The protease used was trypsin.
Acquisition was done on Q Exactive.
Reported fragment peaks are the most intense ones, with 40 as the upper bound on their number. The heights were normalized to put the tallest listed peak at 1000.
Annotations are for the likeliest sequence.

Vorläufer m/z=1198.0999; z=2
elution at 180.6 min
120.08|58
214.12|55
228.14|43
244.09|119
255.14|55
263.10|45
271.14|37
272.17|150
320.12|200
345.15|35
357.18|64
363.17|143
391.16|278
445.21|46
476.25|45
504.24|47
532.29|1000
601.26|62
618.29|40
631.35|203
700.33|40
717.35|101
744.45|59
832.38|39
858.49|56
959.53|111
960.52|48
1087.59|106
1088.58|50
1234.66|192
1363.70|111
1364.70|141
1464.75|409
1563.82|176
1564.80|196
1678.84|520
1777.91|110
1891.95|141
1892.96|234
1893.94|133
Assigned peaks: 532.29 y(4)+, 1678.84 y(14)+, 1464.75 y(12)+, 391.16 b(4)+, 1892.96 y(16)+ isotope, 631.35 y(5)+, 320.12 b(3)+, 1234.66 y(10)+, 1563.82 y(13)+, 272.17 y(2)+, 363.17 a(4)+, 1891.95 y(16)+, 1364.70 y(11)+ isotope, 244.09 int DGA, 1363.70 y(11)+, 959.53 y(8)+, 1777.91 y(15)+, 1087.59 y(9)+, 717.35 b(7)+, 357.18 int DGAI, 601.26 b(6)-NH3+, 744.45 y(6)+, 120.08 F immonium, 858.49 y(7)+, 214.12 int NV, 255.14 y(2)-NH3+, 504.24 b(5)+, 476.25 a(5)+, 263.10 b(2)+, 228.14 int IN, 700.33 b(7)-NH3+, 618.29 b(6)+, 832.38 b(8)+
Possible sequences:
1) FDGAINVDVTEFQTNLVPYPR [50%]
2) FDGALNVDVTEFQTNLVPYPR [50%]
Mass alone cannot separate the I and L versions.